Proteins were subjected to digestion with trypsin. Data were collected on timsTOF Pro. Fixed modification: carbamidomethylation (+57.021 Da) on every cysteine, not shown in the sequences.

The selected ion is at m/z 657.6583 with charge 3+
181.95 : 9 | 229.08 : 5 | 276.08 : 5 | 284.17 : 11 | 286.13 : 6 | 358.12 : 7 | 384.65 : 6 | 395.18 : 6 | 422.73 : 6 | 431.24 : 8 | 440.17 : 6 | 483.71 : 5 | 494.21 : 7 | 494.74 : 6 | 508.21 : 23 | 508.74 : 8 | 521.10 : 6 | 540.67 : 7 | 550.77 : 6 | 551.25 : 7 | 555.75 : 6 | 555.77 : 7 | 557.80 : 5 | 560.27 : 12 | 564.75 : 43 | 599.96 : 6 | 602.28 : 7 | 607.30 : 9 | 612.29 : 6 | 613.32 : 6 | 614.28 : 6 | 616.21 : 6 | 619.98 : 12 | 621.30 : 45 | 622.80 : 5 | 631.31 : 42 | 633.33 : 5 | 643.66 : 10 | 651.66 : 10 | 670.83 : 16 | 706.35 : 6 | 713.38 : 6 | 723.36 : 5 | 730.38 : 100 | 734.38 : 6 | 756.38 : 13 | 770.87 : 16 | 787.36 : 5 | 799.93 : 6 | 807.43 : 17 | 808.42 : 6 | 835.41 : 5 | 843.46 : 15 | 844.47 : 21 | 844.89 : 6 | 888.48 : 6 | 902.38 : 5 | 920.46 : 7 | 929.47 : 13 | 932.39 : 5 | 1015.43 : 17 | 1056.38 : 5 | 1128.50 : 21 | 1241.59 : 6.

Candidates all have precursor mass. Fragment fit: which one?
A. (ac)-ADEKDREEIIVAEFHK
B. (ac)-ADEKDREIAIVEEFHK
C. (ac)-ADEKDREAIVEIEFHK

Best fit: A
Matches (b and y ions) = 19 for A, 9 for B and 9 for C.

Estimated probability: 0.99
Peaks accounted for: b2 229.08 | y2 284.17 | b3 358.12 | y3 431.24 | b8 2+ 508.21 | b9-H2O 2+ 555.75 | y4 560.27 | b9 2+ 564.75 | b10-H2O 2+ 612.29 | y5-H2O 613.32 | y5-NH3 614.28 | y15 3+ 619.98 | b10 2+ 621.30 | y5 631.31 | precursor-H2O 3+ 651.66 | b11 2+ 670.83 | b12 2+ 706.35 | y6 730.38 | y12-H2O 2+ 734.38 | b13 2+ 770.87 | y13 2+ 807.43 | b14-H2O 2+ 835.41 | y7 843.46 | y15-H2O 2+ 920.46 | y15 2+ 929.47 | b8 1015.43 | b9 1128.50 | b10 1241.59